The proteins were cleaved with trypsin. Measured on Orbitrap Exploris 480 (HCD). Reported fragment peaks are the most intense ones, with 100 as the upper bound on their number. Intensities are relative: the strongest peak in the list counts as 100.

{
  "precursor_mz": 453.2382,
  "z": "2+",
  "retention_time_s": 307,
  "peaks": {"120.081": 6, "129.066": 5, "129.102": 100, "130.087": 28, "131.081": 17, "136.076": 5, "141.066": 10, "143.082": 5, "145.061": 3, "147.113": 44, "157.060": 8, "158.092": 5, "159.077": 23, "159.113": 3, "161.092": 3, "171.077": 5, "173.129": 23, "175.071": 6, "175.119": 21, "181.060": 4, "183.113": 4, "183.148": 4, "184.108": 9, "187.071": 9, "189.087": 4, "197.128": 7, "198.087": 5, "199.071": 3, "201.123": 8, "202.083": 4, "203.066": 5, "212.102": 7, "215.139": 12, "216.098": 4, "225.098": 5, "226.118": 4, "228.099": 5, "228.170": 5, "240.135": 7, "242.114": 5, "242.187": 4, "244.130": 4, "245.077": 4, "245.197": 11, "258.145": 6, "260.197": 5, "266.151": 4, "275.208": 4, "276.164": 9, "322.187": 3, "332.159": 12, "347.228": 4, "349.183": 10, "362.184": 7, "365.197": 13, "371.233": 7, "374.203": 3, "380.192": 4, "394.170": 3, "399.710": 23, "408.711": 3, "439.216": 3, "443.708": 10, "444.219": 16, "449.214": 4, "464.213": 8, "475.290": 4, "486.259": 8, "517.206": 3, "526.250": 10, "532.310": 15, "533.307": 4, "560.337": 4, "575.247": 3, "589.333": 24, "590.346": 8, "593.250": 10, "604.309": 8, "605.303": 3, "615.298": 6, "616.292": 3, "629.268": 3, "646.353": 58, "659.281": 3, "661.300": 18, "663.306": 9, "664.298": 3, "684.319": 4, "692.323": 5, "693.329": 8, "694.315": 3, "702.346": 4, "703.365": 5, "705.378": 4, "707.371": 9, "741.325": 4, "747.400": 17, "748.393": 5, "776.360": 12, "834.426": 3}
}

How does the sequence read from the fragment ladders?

The neutral mass of the precursor (m/z 453.2382, 2+) is 904.462 Da.

y ions, from the C-terminus, starting at water plus a proton (19.018):
y1 147.113: +128.095 = K
y2 260.197: +113.084 = L/I
y3 347.228: +87.031 = S
y? 475.290: +128.062 = possibly Q, or A + G
y? 532.310: +57.020 = G
y? 589.333: +57.023 = G
y? 646.353: +57.020 = G
y? 747.400: +101.047 = T
y? 834.426: +87.026 = S
MH+ exceeds the last y ion by 71.04, corresponding to A

Sequence with mass gaps: ASTGGG<128.062>SLK. L stands for leucine or isoleucine, which have the same mass.

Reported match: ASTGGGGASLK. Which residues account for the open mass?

The gap of 128.062 is GA, calculated 128.059.
Peptide mass: 904.461 Da (calculated).

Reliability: 0.99
Annotation: 129.10 y1-H2O+, 646.35 y8+, 147.11 y1+, 130.09 y1-NH3+, 589.33 y7+, 159.08 b2+, 131.08 a2+, 747.40 y9+, 532.31 y6+, 365.20 y9-H2O++, 141.07 b2-H2O+, 258.15 y6-NH3++, 260.20 y2+, 242.11 b3-H2O+, 198.09 internal TGG-H2O, 347.23 y3+, 216.10 internal TGG, 242.19 y2-H2O+, 475.29 y5+, 834.43 y10+, 374.20 y9++, 408.71 y10-H2O++